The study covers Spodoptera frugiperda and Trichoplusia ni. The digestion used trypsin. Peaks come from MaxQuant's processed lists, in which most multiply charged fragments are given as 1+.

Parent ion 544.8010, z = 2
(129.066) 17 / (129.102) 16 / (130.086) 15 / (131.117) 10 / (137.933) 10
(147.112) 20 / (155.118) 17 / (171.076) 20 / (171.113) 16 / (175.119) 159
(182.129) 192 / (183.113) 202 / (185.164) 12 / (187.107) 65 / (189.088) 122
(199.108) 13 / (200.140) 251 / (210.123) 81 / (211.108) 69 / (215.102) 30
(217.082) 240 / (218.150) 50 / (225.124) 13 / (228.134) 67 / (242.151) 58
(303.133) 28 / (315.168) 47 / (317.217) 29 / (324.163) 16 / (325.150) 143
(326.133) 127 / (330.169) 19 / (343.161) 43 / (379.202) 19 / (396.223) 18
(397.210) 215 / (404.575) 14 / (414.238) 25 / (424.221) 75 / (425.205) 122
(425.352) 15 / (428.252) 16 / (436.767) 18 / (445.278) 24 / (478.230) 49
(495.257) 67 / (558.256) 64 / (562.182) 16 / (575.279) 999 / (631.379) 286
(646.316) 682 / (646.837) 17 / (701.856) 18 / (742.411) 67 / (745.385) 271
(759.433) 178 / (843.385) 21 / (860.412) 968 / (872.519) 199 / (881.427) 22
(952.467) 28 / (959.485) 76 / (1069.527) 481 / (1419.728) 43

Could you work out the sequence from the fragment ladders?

Charge 2+ and m/z 544.8010 put the neutral mass of the precursor at 1087.587 Da.

y ions, from the C-terminus, starting at water plus a proton (19.018):
y1 147.112: +128.094 = K
y2 218.150: +71.038 = A
y3 317.217: +99.067 = V
y4 445.278: +128.061 = Q
y6 631.379: +186.101 = a gap (could be S + V, in either order)
y7 759.433: +128.054 = Q
y8 872.519: +113.086 = L/I
Beyond the last y ion, up to the whole peptide (MH+): 216.08 = a gap (could be D + T, or E + S, in either order)

b ladder (N-terminus first), start = proton (1.007):
b2 217.082: +216.075 = a gap (could be D + T, or E + S, in either order)
b3 330.169: +113.087 = L/I

Partial sequence: [216.075]LQ[186.101]QVAK. L = Leu or Ile.

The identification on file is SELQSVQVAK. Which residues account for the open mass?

The gap of 216.075 is SE, calculated 216.075.
The gap of 186.101 is SV, calculated 186.100.
Total: 1087.587 Da calculated, 1087.587 Da from the precursor.

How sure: almost certain
Ions assigned: {"y1-18": 129.102, "y1-17": 130.086, "y1": 147.112, "a2": 189.088, "y2-18": 200.140, "b2": 217.082, "y2": 218.150, "y3": 317.217, "b3": 330.169, "y4-17": 428.252, "y8^2": 436.767, "y4": 445.278, "y6": 631.379, "y7-17": 742.411, "y7": 759.433, "y8": 872.519}